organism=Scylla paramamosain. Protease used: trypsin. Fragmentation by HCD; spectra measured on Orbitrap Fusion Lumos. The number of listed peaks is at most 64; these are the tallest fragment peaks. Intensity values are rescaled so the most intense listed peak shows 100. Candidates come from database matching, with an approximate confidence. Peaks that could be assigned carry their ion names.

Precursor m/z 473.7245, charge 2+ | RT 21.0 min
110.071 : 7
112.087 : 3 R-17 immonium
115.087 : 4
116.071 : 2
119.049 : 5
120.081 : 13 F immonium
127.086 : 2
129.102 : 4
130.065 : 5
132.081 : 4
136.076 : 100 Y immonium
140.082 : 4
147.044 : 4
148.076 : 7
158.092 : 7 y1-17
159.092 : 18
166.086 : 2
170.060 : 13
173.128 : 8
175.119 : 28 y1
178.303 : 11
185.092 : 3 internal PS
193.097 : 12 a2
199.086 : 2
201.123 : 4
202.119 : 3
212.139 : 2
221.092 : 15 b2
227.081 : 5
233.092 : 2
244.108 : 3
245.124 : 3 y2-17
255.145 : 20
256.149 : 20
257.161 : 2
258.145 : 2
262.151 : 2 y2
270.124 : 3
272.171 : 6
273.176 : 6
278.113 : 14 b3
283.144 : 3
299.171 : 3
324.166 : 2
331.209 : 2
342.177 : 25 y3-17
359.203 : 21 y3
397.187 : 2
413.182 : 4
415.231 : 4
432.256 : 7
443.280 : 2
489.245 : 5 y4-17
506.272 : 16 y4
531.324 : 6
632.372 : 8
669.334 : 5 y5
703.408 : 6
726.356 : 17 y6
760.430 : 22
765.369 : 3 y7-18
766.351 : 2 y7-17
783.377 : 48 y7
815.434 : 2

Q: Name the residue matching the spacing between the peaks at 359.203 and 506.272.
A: The residue mass of phenylalanine (F) is 147.068, which matches the gap of 147.069.

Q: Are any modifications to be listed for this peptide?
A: No modification to report.

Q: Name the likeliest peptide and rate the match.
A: YGGYFPSR, 99%